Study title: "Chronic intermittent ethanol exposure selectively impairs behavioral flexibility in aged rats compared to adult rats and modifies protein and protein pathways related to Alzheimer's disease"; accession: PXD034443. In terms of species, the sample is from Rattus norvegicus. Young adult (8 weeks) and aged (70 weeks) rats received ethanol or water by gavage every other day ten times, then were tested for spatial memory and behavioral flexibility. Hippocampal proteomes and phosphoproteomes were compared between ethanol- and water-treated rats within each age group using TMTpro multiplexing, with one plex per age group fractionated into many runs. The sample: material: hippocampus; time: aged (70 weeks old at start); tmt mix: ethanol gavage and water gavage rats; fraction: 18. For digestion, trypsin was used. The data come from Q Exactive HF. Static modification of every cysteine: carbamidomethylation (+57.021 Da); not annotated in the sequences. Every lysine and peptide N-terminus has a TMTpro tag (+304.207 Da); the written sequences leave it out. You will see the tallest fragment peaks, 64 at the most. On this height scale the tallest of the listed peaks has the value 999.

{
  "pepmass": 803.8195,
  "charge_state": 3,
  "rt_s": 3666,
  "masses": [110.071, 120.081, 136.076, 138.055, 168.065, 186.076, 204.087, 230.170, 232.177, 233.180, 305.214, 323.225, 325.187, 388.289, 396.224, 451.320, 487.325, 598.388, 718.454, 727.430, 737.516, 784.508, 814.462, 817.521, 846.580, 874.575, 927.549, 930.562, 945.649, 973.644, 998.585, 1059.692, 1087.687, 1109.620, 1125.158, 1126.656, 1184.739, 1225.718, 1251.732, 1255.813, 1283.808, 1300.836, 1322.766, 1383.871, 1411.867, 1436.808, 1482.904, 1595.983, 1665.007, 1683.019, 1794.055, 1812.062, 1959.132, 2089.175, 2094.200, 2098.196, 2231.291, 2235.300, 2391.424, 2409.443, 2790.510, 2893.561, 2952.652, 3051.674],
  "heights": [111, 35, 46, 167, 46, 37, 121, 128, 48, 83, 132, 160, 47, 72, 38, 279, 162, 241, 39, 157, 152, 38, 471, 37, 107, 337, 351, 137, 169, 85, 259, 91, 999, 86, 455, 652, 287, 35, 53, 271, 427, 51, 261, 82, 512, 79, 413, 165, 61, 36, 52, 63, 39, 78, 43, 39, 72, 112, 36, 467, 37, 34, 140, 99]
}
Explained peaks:
y1	451.320
y2	598.388
y3	727.430
y4	814.462
y5	927.549
y6	998.585
y8	1225.718
y9	1322.766
y10	1436.808
b1	737.516
b2	874.575
b3	973.644
b3(2+)	487.325
b4	1087.687
b5	1184.739
b6	1283.808
b7	1411.867
b8	1482.904
b9	1595.983
b10	1683.019
b11	1812.062
b12	1959.132
y7-NH3	1109.620
b10-H2O	1665.007
b11-H2O	1794.055
a2	846.580
a3	945.649
a4	1059.692
a6	1255.813
a7	1383.871
precursor	2409.443
int(PVQ)	325.187
int(PVQA)	396.224
imm(H)	110.071
imm(F)	120.081
cleaved tag	305.214
Potential peptides:
1. KHVNPVQALSEFK (99%)
Modifications: only the fixed ones; Calculated monoisotopic mass: 2408.4362 Da; Mass error: +0.2 ppm; Matched intensity: 71%; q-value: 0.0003; Species: Rattus norvegicus; Order not shown by the fragments: none